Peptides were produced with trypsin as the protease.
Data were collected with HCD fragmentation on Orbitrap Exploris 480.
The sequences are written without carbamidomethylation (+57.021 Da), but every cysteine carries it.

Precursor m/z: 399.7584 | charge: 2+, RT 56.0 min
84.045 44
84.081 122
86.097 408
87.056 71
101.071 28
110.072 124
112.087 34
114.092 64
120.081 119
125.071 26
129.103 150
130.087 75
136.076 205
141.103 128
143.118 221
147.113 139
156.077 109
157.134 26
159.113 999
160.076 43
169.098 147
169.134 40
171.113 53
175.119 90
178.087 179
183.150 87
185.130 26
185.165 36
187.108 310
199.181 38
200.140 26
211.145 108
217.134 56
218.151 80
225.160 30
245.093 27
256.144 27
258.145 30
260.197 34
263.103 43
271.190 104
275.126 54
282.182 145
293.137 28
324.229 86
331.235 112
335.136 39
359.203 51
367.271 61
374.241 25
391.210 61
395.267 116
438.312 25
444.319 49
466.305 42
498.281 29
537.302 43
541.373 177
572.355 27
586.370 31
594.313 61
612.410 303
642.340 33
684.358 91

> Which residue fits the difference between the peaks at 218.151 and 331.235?
The gap comes to 113.084. The residue that fits is leucine or isoleucine (L/I), residue mass 113.084.

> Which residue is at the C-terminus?
Lysine, K.

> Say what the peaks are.
mz,ion
147.113,y1
218.151,y2
331.235,y3
444.319,y4
541.373,y5
271.190,y5++
612.410,y6
187.108,b2
258.145,b3
129.103,y1-H2O
130.087,y1-NH3
200.140,y2-H2O
169.098,b2-H2O
159.113,a2
143.118,int VA-CO
157.134,int LA-CO
171.113,int VA
183.150,int PL-CO
185.130,int LA
211.145,int PL
282.182,int APL
324.229,int PLL
395.267,int APLL
84.081,immonium K-NH3
86.097,immonium L/I

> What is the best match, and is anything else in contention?
SVAPLLAK, 99%